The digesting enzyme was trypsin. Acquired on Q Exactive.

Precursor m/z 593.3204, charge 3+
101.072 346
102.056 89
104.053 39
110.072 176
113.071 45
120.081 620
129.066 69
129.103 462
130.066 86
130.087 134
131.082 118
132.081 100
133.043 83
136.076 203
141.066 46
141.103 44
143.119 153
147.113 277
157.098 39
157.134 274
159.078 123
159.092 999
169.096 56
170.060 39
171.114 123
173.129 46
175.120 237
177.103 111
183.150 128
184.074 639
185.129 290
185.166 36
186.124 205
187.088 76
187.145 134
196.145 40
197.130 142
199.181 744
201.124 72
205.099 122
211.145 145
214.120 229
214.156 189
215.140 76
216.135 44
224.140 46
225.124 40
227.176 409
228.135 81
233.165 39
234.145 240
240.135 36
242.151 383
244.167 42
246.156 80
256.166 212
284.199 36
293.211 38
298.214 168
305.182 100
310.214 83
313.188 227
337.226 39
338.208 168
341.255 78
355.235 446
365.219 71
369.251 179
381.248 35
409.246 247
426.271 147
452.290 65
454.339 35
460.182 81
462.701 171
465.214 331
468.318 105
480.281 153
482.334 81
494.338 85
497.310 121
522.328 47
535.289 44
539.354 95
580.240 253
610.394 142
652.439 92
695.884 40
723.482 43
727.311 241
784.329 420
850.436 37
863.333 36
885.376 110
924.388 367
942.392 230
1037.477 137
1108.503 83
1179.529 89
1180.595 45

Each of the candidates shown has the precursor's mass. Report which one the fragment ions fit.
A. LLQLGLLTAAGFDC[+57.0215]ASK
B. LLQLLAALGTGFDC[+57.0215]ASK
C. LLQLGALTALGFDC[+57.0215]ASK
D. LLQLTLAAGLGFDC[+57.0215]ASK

Selected: B, LLQLLAALGTGFDC[+57.0215]ASK. Matched ions (b and y): 10 for A, 14 for B, 10 for C and 10 for D.

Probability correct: 0.98
Ion assignments: {"y1": 147.11, "y2": 234.15, "y3": 305.18, "y4": 465.21, "y5": 580.24, "y6": 727.31, "y7": 784.33, "y8": 885.38, "y9": 942.39, "b2": 227.18, "b3": 355.24, "b4": 468.32, "b6": 652.44, "b7": 723.48, "y1-H2O": 129.10, "y1-NH3": 130.09, "y2-H2O": 216.14, "y9-H2O": 924.39, "y9-H2O++": 462.70, "y10-H2O": 1037.48, "y11-H2O": 1108.50, "b3-H2O": 337.23, "b3-NH3": 338.21, "a2": 199.18, "int ALG": 242.15, "int LAA": 256.17, "int LLA": 298.21, "int AALG": 313.19, "int LLAA": 369.25, "int QLLA": 426.27, "imm. Q": 101.07, "imm. F": 120.08, "imm. C(cam)": 133.04}